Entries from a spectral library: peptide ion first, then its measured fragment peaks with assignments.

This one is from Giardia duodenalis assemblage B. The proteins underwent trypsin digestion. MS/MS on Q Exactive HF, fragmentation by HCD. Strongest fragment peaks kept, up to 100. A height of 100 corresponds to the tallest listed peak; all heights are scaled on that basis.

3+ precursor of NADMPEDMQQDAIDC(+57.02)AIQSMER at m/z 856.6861
MZ 185.055; intensity 4
MZ 185.128; intensity 3; ion int. AI
MZ 185.164; intensity 4
MZ 186.087; intensity 83; ion b2
MZ 199.108; intensity 3; ion int. PE-CO
MZ 204.080; intensity 3; ion int. C(+57.02)A-CO
MZ 213.160; intensity 10
MZ 227.066; intensity 3
MZ 227.102; intensity 6; ion int. PE
MZ 229.117; intensity 3; ion int. ID
MZ 232.075; intensity 4; ion int. C(+57.02)A
MZ 244.092; intensity 12; ion int. QD
MZ 247.074; intensity 3; ion int. DM
MZ 256.092; intensity 9
MZ 257.124; intensity 5; ion int. QQ
MZ 266.076; intensity 3
MZ 276.066; intensity 8; ion int. DC(+57.02)
MZ 283.103; intensity 7; ion b3-H2O
MZ 284.086; intensity 5; ion b3-NH3
MZ 286.150; intensity 3; ion y2-H2O
MZ 300.155; intensity 5; ion int. DAI
MZ 301.114; intensity 71; ion b3
MZ 302.344; intensity 7
MZ 304.161; intensity 12; ion y2
MZ 312.227; intensity 3
MZ 315.129; intensity 4; ion int. QDA
MZ 316.643; intensity 3; ion y5-H2O++
MZ 342.128; intensity 20; ion int. PED
MZ 345.155; intensity 3
MZ 347.101; intensity 14; ion int. DC(+57.02)A
MZ 355.124; intensity 6
MZ 356.155; intensity 4
MZ 372.151; intensity 5; ion int. QQD
MZ 375.131; intensity 4; ion int. DMQ
MZ 404.158; intensity 3; ion a4
MZ 426.161; intensity 4
MZ 432.152; intensity 28; ion b4
MZ 435.200; intensity 12; ion y3
MZ 443.190; intensity 3; ion int. QQDA
MZ 460.184; intensity 5; ion int. AIDC(+57.02)
MZ 473.168; intensity 11; ion int. DMPE
MZ 490.195; intensity 4
MZ 497.725; intensity 3; ion y8++
MZ 503.188; intensity 3; ion int. DMQQ
MZ 522.233; intensity 51; ion y4
MZ 529.205; intensity 3; ion b5
MZ 570.184; intensity 3
MZ 574.224; intensity 3
MZ 601.228; intensity 14; ion int. PEDMQ
MZ 618.228; intensity 4
MZ 632.281; intensity 10; ion y5-H2O
MZ 633.269; intensity 12; ion y5-NH3
MZ 650.291; intensity 68; ion y5
MZ 658.249; intensity 4; ion b6
MZ 689.254; intensity 4
MZ 728.329; intensity 3
MZ 729.280; intensity 10
MZ 756.259; intensity 3
MZ 763.229; intensity 3
MZ 763.376; intensity 49; ion y6
MZ 773.275; intensity 11; ion b7
MZ 823.870; intensity 3; ion y14-H2O++
MZ 826.296; intensity 5
MZ 827.283; intensity 6
MZ 834.411; intensity 33; ion y7
MZ 844.312; intensity 27
MZ 887.292; intensity 3; ion b8-NH3
MZ 897.334; intensity 4
MZ 898.317; intensity 4
MZ 904.311; intensity 9; ion b8
MZ 915.352; intensity 11
MZ 975.340; intensity 3
MZ 994.442; intensity 46; ion y8
MZ 1015.341; intensity 3; ion b9-NH3
MZ 1028.427; intensity 4
MZ 1032.374; intensity 7; ion b9
MZ 1060.429; intensity 4; ion y18-NH3++
MZ 1068.941; intensity 5; ion y18++
MZ 1091.445; intensity 5
MZ 1092.436; intensity 5; ion y9-NH3
MZ 1109.469; intensity 100; ion y9
MZ 1143.446; intensity 8
MZ 1155.553; intensity 4
MZ 1160.433; intensity 3; ion b10
MZ 1172.523; intensity 3
MZ 1222.554; intensity 31; ion y10
MZ 1224.544; intensity 3
MZ 1275.437; intensity 7
MZ 1287.521; intensity 5
MZ 1293.593; intensity 13; ion y11
MZ 1294.566; intensity 7
MZ 1328.495; intensity 3; ion b12-H2O
MZ 1329.463; intensity 5; ion b12-NH3
MZ 1346.496; intensity 11; ion b12
MZ 1400.618; intensity 3
MZ 1408.602; intensity 14
MZ 1410.577; intensity 4
MZ 1519.639; intensity 3; ion y13-NH3
MZ 1536.650; intensity 7
MZ 1664.688; intensity 4
ID confidence: 0.99

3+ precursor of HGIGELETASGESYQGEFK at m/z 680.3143
MZ 143.117; intensity 8
MZ 145.097; intensity 9
MZ 147.113; intensity 22; ion y1
MZ 157.134; intensity 6
MZ 159.092; intensity 6
MZ 173.092; intensity 10
MZ 175.119; intensity 40
MZ 183.114; intensity 7
MZ 187.072; intensity 8
MZ 187.144; intensity 98
MZ 198.088; intensity 6
MZ 199.180; intensity 8
MZ 201.123; intensity 16
MZ 207.113; intensity 9
MZ 213.086; intensity 8
MZ 215.139; intensity 95
MZ 218.059; intensity 39
MZ 220.054; intensity 8
MZ 225.124; intensity 7
MZ 227.177; intensity 7
MZ 229.118; intensity 20
MZ 233.129; intensity 6
MZ 242.150; intensity 34
MZ 260.108; intensity 6
MZ 282.180; intensity 10
MZ 284.126; intensity 23
MZ 288.203; intensity 15
MZ 294.181; intensity 17; ion y2
MZ 300.193; intensity 9
MZ 302.133; intensity 8
MZ 302.328; intensity 9
MZ 310.176; intensity 29
MZ 328.223; intensity 12
MZ 353.131; intensity 7
MZ 371.229; intensity 18
MZ 376.221; intensity 8
MZ 381.124; intensity 28
MZ 381.211; intensity 20
MZ 383.123; intensity 15
MZ 383.194; intensity 10
MZ 410.203; intensity 16; ion b8-H2O++
MZ 419.211; intensity 6; ion b8++
MZ 421.210; intensity 7
MZ 480.250; intensity 17; ion y4
MZ 489.277; intensity 7
MZ 494.235; intensity 20; ion b5
MZ 506.300; intensity 7
MZ 507.248; intensity 15
MZ 516.275; intensity 8
MZ 555.284; intensity 6
MZ 564.290; intensity 7
MZ 572.352; intensity 10
MZ 572.798; intensity 12
MZ 578.806; intensity 8
MZ 579.317; intensity 7
MZ 591.276; intensity 8; ion b12++
MZ 607.322; intensity 27; ion b6
MZ 608.314; intensity 13; ion y5
MZ 617.314; intensity 9
MZ 619.356; intensity 32
MZ 629.373; intensity 41
MZ 647.838; intensity 10
MZ 662.387; intensity 6
MZ 670.356; intensity 7
MZ 671.352; intensity 10
MZ 673.833; intensity 11
MZ 674.336; intensity 27
MZ 731.846; intensity 8
MZ 736.361; intensity 30; ion b7
MZ 771.365; intensity 11; ion y6
MZ 774.865; intensity 11
MZ 775.364; intensity 34
MZ 776.378; intensity 7
MZ 789.402; intensity 40
MZ 819.400; intensity 18; ion b8-H2O
MZ 830.400; intensity 7
MZ 830.886; intensity 9
MZ 837.408; intensity 9; ion b8
MZ 839.395; intensity 17
MZ 844.466; intensity 13
MZ 858.399; intensity 25; ion y7
MZ 871.476; intensity 6
MZ 886.429; intensity 7
MZ 903.446; intensity 100
MZ 904.912; intensity 17
MZ 905.428; intensity 19
MZ 908.450; intensity 8; ion b9
MZ 957.501; intensity 8
MZ 958.504; intensity 22
MZ 962.430; intensity 22
MZ 976.546; intensity 18
MZ 977.550; intensity 28
MZ 978.554; intensity 40
MZ 987.446; intensity 10; ion y8
MZ 1014.482; intensity 21
MZ 1031.505; intensity 62
MZ 1042.479; intensity 6
MZ 1044.461; intensity 21; ion y9
MZ 1131.489; intensity 25; ion y10
MZ 1144.587; intensity 36
ID confidence: 0.99

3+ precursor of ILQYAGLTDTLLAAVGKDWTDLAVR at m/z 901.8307
MZ 199.180; intensity 77; ion a2
MZ 215.137; intensity 12; ion int. LT
MZ 216.378; intensity 91
MZ 227.175; intensity 52; ion b2
MZ 228.135; intensity 9; ion int. AVG
MZ 235.106; intensity 10; ion int. YA
MZ 242.150; intensity 39; ion int. LQ
MZ 258.093; intensity 10
MZ 264.134; intensity 26; ion int. QY-CO
MZ 292.129; intensity 32; ion int. QY
MZ 302.344; intensity 30
MZ 303.174; intensity 10
MZ 346.139; intensity 10
MZ 348.194; intensity 13
MZ 355.234; intensity 61; ion b3
MZ 356.232; intensity 10
MZ 363.167; intensity 13; ion int. QYA
MZ 403.159; intensity 17; ion int. DWT
MZ 405.214; intensity 18; ion int. LQY
MZ 420.227; intensity 11
MZ 458.239; intensity 9
MZ 458.307; intensity 40; ion y4
MZ 476.248; intensity 11; ion int. LQYA
MZ 488.242; intensity 16; ion y8++
MZ 518.297; intensity 15; ion b4
MZ 615.332; intensity 10
MZ 674.372; intensity 12; ion y6
MZ 701.375; intensity 16; ion y13++
MZ 757.919; intensity 22; ion y14++
MZ 763.378; intensity 10
MZ 820.430; intensity 33
MZ 820.776; intensity 48
MZ 821.097; intensity 24
MZ 838.449; intensity 11
MZ 856.463; intensity 15; ion y16-NH3++
MZ 860.456; intensity 32; ion y7
MZ 865.483; intensity 13
MZ 870.495; intensity 11
MZ 922.498; intensity 16; ion b18++
MZ 926.491; intensity 12
MZ 973.028; intensity 55; ion y18++
MZ 974.013; intensity 14
MZ 975.484; intensity 30; ion y8
MZ 1017.463; intensity 12
MZ 1029.556; intensity 19; ion y19++
MZ 1042.562; intensity 12
MZ 1058.076; intensity 100; ion y20++
MZ 1059.065; intensity 28
MZ 1093.596; intensity 79; ion y21++
MZ 1103.575; intensity 18; ion y9
MZ 1160.600; intensity 97; ion y10
MZ 1175.137; intensity 69; ion y22++
MZ 1175.624; intensity 78
MZ 1189.604; intensity 13
MZ 1230.639; intensity 32; ion y23-NH3++
MZ 1239.163; intensity 19; ion y23++
MZ 1239.643; intensity 23
MZ 1259.689; intensity 48; ion y11
MZ 1260.671; intensity 20
MZ 1330.718; intensity 46; ion y12
MZ 1331.701; intensity 23
MZ 1401.740; intensity 65; ion y13
MZ 1514.831; intensity 42; ion y14
MZ 2332.533; intensity 13
ID confidence: 0.99